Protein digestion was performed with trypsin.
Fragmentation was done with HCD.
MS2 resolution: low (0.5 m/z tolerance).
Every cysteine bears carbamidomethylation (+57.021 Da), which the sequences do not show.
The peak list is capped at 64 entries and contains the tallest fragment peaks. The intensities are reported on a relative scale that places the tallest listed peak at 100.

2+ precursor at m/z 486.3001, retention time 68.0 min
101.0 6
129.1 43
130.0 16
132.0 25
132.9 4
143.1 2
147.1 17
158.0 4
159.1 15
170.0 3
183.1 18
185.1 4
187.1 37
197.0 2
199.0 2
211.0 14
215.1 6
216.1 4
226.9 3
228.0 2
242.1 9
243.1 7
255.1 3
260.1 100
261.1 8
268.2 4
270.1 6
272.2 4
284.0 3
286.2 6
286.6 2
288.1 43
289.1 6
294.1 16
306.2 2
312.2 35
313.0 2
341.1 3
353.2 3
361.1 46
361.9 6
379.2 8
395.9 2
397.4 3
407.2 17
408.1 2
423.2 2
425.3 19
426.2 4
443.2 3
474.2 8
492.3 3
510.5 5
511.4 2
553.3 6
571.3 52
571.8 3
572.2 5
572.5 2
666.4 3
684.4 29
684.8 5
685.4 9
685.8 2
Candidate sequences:
* TWLPITLK (prob. 0.99)
Theoretical neutral mass: 970.5852 Da; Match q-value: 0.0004; Precursor neutral mass: 970.586 Da; Stretches of unproven order: T1-W2, T6-L7
Interpreted peaks: 129.1 y1-H2O, 147.1 y1, 159.1 imm. W, 242.1 y2-H2O, 260.1 y2 or a2, 270.1 b2-H2O, 288.1 b2, 361.1 y3, 474.2 y4, 553.3 y5-H2O, 571.3 y5, 666.4 y6-H2O, 684.4 y6